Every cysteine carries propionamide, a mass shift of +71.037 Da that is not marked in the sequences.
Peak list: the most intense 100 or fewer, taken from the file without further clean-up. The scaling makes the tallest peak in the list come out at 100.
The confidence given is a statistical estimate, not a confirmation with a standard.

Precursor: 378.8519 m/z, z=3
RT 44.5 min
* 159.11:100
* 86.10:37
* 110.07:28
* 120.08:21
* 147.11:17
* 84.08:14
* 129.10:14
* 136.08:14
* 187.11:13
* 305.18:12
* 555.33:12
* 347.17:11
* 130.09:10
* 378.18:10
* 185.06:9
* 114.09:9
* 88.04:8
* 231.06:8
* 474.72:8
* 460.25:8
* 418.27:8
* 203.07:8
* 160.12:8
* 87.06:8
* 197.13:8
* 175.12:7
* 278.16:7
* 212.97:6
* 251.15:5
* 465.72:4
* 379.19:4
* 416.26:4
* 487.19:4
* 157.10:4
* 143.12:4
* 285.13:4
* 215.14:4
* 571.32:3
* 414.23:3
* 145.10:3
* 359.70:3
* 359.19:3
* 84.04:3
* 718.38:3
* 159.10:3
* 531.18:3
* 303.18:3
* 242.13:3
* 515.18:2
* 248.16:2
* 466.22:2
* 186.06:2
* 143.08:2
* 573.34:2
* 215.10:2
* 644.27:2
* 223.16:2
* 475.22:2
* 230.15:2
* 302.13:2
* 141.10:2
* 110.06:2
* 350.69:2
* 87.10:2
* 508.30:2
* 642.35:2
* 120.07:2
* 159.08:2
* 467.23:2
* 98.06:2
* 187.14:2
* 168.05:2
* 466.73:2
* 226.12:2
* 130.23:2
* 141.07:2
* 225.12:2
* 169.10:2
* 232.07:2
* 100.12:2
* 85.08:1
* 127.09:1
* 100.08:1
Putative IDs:
* SVDDFH(+15.99)LGTK: tentative
Peak identities: 84.08 is imm K-17, 85.08 is imm K-17 iso1, 86.10 is imm L/I, 87.10 is imm L/I iso1, 88.04 is imm D, 110.07 is imm H, 120.08 is imm F, 129.10 is y1-18, 130.09 is y1-17, 147.11 is y1, 159.11 is a2, 160.12 is a2 iso1, 169.10 is b2-18, 187.11 is b2, 203.07 is internal-DD-28, 215.10 is internal-VD, 230.15 is y2-18, 231.06 is internal-DD, 248.16 is y2, 302.13 is b3, 305.18 is y3, 350.69 is y6-18(2+), 359.70 is y6(2+), 418.27 is y4, 465.72 is y8-18(2+), 474.72 is y8(2+), 475.22 is y8(2+) iso1, 531.18 is internal-DDFH(+15.99), 571.32 is y5, 718.38 is y6

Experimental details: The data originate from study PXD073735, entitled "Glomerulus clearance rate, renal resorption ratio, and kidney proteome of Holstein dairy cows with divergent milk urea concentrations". Source organism: Bos taurus. Experimental condition: strain: German Holstein; material: kidney cortex and medulla; medium: total mixed ration, 15% crude protein. Protease for the digest: trypsin. The instrument used was Q Exactive HF.